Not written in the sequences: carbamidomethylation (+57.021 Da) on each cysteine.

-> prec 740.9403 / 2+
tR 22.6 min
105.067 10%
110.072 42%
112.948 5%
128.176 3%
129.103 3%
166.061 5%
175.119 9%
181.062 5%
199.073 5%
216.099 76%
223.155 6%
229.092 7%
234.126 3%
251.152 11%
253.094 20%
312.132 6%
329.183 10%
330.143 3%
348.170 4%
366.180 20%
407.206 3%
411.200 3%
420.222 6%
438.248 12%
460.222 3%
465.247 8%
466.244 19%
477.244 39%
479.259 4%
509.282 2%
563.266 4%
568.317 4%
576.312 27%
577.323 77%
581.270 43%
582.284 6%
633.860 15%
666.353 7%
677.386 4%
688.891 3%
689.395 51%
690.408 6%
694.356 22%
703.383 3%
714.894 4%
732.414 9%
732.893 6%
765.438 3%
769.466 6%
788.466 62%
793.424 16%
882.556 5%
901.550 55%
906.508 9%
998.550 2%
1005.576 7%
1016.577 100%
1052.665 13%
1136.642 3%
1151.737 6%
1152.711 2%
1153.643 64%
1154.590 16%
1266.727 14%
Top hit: unidentified

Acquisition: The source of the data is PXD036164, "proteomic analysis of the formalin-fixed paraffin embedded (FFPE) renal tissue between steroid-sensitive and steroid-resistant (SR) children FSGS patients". The sample derives from Homo sapiens. The sample: material: kidney biopsy, formalin-fixed paraffin-embedded; clinical group: focal segmental glomerulosclerosis (children). The digestion used trypsin. MS/MS on Q Exactive HF, fragmentation by HCD.